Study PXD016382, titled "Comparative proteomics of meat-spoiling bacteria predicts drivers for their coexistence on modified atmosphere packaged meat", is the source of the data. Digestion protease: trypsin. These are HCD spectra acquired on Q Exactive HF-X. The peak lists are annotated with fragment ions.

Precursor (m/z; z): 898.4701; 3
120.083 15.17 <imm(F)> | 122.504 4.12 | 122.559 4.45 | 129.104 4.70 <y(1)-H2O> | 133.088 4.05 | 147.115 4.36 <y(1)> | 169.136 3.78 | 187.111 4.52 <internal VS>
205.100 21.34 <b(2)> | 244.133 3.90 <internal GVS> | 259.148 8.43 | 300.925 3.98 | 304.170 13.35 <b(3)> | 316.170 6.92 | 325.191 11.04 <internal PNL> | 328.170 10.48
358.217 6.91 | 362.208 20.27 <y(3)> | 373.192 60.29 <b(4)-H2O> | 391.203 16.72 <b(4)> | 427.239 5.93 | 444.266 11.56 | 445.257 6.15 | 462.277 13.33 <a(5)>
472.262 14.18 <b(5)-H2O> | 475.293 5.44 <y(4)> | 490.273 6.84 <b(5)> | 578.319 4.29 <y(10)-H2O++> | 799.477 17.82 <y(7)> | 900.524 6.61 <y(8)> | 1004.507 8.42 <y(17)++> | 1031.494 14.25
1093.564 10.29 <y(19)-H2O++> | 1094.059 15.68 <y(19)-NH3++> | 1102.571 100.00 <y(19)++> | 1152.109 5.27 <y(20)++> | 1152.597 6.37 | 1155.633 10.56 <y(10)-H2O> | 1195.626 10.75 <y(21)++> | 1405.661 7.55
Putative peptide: FGVSVPVSEFDRAEW[+15.9949]ATPNLISQK, probability 35%; or something unlisted, probability 65%
Observed mass: 2692.388 Da